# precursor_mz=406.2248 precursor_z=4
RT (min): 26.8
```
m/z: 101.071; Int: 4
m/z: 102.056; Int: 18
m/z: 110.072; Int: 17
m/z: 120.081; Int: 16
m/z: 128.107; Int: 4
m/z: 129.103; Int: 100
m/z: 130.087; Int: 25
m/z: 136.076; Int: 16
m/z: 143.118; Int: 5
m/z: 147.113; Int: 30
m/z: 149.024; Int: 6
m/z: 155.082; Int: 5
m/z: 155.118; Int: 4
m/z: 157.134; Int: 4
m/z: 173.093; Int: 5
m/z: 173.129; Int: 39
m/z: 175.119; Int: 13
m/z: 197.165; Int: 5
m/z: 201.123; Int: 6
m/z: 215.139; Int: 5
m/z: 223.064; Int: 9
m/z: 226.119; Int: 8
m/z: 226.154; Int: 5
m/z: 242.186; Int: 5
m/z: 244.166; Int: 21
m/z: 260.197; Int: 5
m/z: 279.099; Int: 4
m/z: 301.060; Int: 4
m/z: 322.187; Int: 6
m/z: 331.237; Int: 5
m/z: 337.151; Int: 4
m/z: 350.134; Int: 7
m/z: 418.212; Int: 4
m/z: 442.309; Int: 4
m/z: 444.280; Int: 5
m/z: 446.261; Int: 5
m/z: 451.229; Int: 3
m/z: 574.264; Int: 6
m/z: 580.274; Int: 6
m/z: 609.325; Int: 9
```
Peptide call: SLKIEAENKYDAIK
Match probability: 0.99
Formula: C72H120N18O24; Error: -1.3 ppm; Share of listed intensity explained: 61%; Organism: Homo sapiens; Measured neutral mass: 1620.870 Da; Order not shown by the fragments: S1-L2, K3-I4, E5-K9
Matched peaks: {"102.056": "Imm-E", "129.103": "y1-H2O", "130.087": "y1-NH3", "136.076": "Imm-Y", "147.113": "y1", "173.129": "a2", "201.123": "b2", "242.186": "y2-H2O", "260.197": "y2", "331.237": "y3", "350.134": "YDA internal", "442.309": "b4", "446.261": "y4", "609.325": "y5"}

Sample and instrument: The specimen is from Homo sapiens. Peptides were generated by digestion with trypsin. Peptides were fragmented with HCD.